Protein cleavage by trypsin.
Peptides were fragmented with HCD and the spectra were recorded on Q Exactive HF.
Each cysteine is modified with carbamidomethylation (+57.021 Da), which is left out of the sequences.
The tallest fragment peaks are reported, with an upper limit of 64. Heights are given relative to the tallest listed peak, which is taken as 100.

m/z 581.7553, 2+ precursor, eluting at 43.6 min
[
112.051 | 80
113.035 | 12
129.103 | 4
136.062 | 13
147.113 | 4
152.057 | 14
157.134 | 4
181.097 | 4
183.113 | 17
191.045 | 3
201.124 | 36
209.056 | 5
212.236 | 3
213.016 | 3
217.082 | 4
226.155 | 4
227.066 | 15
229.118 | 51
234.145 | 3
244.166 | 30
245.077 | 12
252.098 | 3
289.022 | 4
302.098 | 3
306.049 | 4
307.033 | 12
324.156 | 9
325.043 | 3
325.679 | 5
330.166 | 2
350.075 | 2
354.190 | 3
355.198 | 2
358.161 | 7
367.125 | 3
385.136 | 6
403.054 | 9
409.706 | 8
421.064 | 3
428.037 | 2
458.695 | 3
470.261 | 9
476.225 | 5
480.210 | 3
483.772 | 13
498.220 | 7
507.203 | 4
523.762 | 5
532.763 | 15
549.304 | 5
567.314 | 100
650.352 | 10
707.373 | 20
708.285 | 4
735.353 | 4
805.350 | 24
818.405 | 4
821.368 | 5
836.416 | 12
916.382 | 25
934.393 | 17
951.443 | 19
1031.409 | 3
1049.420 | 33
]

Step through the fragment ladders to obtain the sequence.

The precursor ion at m/z 581.7553 carries charge 2+, so its neutral mass is 1161.496 Da.

y series, read from the C-terminus, starting from water plus a proton (19.018):
y1 147.113: +128.095 = K
y2 244.166: +97.053 = P
y4 470.261: +226.095 = maybe E + P; order not shown
y5 567.314: +97.053 = P
y? 805.350: +238.036 = unidentified residues
y? 934.393: +129.043 = E
y? 1049.420: +115.027 = D
Subtracting the last y ion from MH+: 113.08 = L/I

Series: b; read from: N-terminus; start: a proton (1.007):
b2 229.118: +228.111 = maybe D + L/I, or E + V, or M + P; order not shown
b3 358.161: +129.043 = E

The steps fix LDE{238.036}P{226.095}PK, where a mass stands for residues that they leave open. L = Leu or Ile.

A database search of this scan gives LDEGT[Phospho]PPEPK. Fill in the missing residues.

238.036 Da is GT[Phospho], whose residues add up to 238.035.
226.095 Da is PE, whose residues add up to 226.095.
Whole peptide: calculated 1161.495 Da, measured 1161.496.

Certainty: confident
Explained peaks:
- 567.314: y5
- 229.118: b2
- 201.124: a2
- 1049.420: y9
- 244.166: y2
- 916.382: y8-18
- 805.350: y7
- 707.373: y7-98
- 951.443: y9-98
- 934.393: y8
- 532.763: prec-98^2+
- 227.066: DE-18 internal
- 245.077: DE internal
- 836.416: y8-98
- 650.352: y6-98
- 324.156: PPE internal
- 470.261: y4
- 358.161: b3
- 498.220: b5-98
- 549.304: y5-18
- 821.368: b8-98
- 476.225: y9-98^2+
- 325.679: y6-98^2+
- 129.103: y1-18
- 217.082: DE-28 internal
- 147.113: y1
- 226.155: y2-18
- 458.695: y8-18^2+
- 354.190: y7-98^2+
- 302.098: DEG internal
- 1031.409: y9-18
- 355.198: y3-18
- 330.166: a3